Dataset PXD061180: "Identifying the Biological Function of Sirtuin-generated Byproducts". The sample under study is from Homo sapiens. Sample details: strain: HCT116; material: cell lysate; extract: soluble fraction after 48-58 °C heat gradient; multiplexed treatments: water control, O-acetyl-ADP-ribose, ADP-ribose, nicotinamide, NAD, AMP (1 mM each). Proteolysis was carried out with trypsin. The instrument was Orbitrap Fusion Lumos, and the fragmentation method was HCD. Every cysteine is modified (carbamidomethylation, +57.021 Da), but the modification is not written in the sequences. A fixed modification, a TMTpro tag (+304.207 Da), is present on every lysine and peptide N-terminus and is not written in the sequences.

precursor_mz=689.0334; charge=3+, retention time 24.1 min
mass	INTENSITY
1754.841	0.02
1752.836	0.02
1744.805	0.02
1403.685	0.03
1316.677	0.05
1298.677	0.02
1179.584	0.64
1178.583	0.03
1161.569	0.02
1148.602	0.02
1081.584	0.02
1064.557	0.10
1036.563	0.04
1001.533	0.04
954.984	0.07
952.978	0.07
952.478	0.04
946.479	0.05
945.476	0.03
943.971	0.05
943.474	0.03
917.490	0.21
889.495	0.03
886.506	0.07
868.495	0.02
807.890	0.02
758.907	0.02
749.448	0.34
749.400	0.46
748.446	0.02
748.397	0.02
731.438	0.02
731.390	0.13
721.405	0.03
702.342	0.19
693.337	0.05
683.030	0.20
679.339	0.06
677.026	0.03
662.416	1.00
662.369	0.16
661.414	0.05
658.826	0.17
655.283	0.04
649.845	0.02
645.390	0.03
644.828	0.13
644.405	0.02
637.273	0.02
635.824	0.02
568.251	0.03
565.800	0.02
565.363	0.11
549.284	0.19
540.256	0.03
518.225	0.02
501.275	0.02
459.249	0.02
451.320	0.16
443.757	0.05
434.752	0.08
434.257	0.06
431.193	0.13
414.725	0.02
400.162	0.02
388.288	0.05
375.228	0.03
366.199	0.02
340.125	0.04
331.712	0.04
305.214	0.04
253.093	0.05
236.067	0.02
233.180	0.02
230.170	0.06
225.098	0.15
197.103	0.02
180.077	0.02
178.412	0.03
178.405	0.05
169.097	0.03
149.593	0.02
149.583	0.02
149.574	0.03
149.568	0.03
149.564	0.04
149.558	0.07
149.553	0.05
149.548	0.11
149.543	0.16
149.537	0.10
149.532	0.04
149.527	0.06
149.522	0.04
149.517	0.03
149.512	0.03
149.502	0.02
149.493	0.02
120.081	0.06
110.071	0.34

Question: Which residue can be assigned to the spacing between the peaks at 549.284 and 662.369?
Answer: It works out to 113.085, which fits leucine or isoleucine (L/I) (residue mass 113.084).

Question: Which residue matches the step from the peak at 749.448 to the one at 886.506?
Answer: Between the peaks lies a gap of 137.058, matching histidine (H), for which the residue mass is 137.059.

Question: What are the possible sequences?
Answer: EDLSPAFDHSPNK
Confidence in the match: 99%
Next best: n/a

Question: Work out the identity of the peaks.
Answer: 451.32 = y1, 565.36 = y2, 662.42 = y3, 331.71 = y3++, 749.45 = y4, 375.23 = y4++, 886.51 = y5, 443.76 = y5++, 1001.53 = y6, 501.28 = y6++, 1148.60 = y7, 758.91 = y11++, 434.26 = b1, 549.28 = b2, 662.37 = b3, 749.40 = b4, 917.49 = b6, 1064.56 = b7, 1179.58 = b8, 658.83 = b9++, 1403.69 = b10, 702.34 = b10++, 807.89 = b12++, 644.41 = y3-H2O, 645.39 = y3-NH3, 731.44 = y4-H2O, 868.50 = y5-H2O, 434.75 = y5-H2O++, 565.80 = y7-H2O++, 1298.68 = y9-H2O, 649.85 = y9-H2O++, 731.39 = b4-H2O, 1161.57 = b8-H2O, 693.34 = b10-H2O++, 721.41 = a4, 889.50 = a6, 1036.56 = a7, 683.03 = precursor-H2O+++, 169.10 = internal PA, 197.10 = internal HS-CO, 225.10 = internal HS, 253.09 = internal DH, 340.13 = internal DHS, 400.16 = internal FDH, 431.19 = internal PAFD, 568.25 = internal PAFDH, 655.28 = internal PAFDHS, 110.07 = H immonium, 120.08 = F immonium, 305.21 = cleaved tag

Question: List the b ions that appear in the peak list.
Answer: b1, b2, b3, b4, b6, b7, b8, b9, b10 and b12.